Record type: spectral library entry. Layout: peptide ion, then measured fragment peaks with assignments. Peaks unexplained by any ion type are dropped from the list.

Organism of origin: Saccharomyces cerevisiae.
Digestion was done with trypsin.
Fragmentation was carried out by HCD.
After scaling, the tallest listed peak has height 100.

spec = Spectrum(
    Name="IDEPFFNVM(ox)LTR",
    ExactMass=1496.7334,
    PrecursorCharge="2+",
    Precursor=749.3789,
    ms2=[(102.055, 15, "E immonium"), (120.081, 91, "F immonium"), (175.120, 32, "y1"), (201.124, 46, "a2"), (217.134, 71, "int. PF-CO"), (229.119, 100, "b2"), (245.079, 24, "int. DE"), (245.130, 43, "int. PF"), (276.168, 13, "y2"), (342.134, 15, "int. DEP"), (358.163, 15, "b3"), (389.254, 14, "y3"), (392.201, 13, "int. PFF"), (472.288, 15, "y4-CH4SO"), (506.245, 9, "int. PFFN"), (536.288, 32, "y4"), (570.800, 55, "y9++"), (635.359, 27, "y5"), (685.405, 45, "y6-CH4SO"), (832.473, 70, "y7-CH4SO"), (896.471, 89, "y7"), (979.545, 47, "y8-CH4SO"), (1043.542, 40, "y8"), (1076.594, 100, "y9-CH4SO"), (1140.593, 74, "y9"), (1320.671, 12, "y11-CH4SO")]
)
Assignment confidence: 99%

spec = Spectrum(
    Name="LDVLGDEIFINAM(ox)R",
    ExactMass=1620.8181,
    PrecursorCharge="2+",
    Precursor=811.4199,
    ms2=[(102.055, 42, "E immonium"), (120.081, 70, "F immonium"), (175.120, 65, "y1"), (229.120, 98, "b2"), (328.189, 84, "b3"), (620.325, 39, "y5"), (703.391, 73, "y6-CH4SO"), (767.394, 100, "y6"), (945.521, 38, "y8-CH4SO"), (1060.555, 42, "y9-CH4SO"), (1117.575, 86, "y10-CH4SO"), (1124.558, 42, "y9"), (1181.584, 74, "y10")]
)
Assignment confidence: 99%